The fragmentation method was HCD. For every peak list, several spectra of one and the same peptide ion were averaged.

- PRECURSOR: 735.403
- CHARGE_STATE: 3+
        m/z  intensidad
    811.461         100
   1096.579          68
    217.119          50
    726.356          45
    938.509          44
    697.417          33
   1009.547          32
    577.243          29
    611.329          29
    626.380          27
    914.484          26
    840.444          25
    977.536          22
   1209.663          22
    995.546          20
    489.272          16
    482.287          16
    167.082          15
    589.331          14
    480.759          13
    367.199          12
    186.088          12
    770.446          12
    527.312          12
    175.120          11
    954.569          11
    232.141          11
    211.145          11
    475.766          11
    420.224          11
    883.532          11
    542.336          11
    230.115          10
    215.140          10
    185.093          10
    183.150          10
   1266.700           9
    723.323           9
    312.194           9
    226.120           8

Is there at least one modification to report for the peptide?
Modifications to report: none.

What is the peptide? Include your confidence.
RWLAVANPSLSAVLDEHLGR, 99%

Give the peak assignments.
167.082 (internal PS-18), 175.120 (y1), 185.093 (internal PS), 186.088 (internal AN), 232.141 (y2), 420.224 (y7^2+), 482.287 (y4), 489.272 (b9-18^2+), 527.312 (b4), 589.331 (b11-18^2+), 611.329 (y5), 626.380 (b5), 697.417 (b6), 726.356 (y6), 811.461 (b7), 938.509 (y8), 977.536 (b9-18), 995.546 (b9), 1009.547 (y9), 1096.579 (y10), 1209.663 (y11), 1266.700 (b12)